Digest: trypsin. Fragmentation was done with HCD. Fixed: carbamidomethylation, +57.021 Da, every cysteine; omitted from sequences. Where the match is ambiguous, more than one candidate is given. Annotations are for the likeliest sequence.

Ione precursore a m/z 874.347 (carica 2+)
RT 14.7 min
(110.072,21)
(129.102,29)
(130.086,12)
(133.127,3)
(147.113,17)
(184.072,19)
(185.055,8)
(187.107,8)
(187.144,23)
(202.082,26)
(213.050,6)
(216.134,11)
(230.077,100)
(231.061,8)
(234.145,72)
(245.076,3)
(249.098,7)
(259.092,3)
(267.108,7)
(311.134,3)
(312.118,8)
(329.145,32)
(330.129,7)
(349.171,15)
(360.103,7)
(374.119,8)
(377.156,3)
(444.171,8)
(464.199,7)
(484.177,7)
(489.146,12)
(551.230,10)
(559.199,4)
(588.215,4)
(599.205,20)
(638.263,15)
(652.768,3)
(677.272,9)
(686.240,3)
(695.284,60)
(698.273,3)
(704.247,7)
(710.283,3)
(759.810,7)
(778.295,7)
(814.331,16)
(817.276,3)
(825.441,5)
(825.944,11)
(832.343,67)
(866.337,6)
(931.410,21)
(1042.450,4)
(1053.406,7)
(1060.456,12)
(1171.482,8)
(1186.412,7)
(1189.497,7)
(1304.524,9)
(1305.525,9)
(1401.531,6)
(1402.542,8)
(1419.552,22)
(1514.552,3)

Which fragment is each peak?
147.113 [y1 +K], 234.145 [y2 +S], 349.171 [y3 +D], 464.199 [y4 +D], 551.230 [y5 +S], 638.263 [y6 +S], 695.284 [y7 +G], 832.343 [y8 +H], 931.410 [y9 +V], 1060.456 [y10 +E], 1189.497 [y11 +E], 1304.524 [y12 +D], 652.768 [y12^2+], 1419.552 [y13 +D], 710.283 [y13^2+], 759.810 [y14^2+ +V], 230.077 [b2 +ND], 329.145 [b3 +V], 444.171 [b4 +D], 559.199 [b5 +D], 1053.406 [b9], 1514.552 [b14], 129.102 [y1-18], 130.086 [y1-17], 216.134 [y2-18], 677.272 [y7-18], 814.331 [y8-18], 1042.450 [y10-18], 1171.482 [y11-18], 1401.531 [y13-18], 213.050 [b2-17], 311.134 [b3-18], 312.118 [b3-17], 202.082 [a2], 231.061 [internal DD], 245.076 [internal DE], 259.092 [internal EE], 330.129 [internal DVD], 360.103 [internal DDE], 374.119 [internal DEE], 489.146 [internal DDEE], 110.072 [Imm-H], 1305.525 [y12 isotope], 1402.542 [y13-18 isotope]

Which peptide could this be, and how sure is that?
NDVDDEEVHGSSDDSK - 0.99

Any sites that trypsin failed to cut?
None.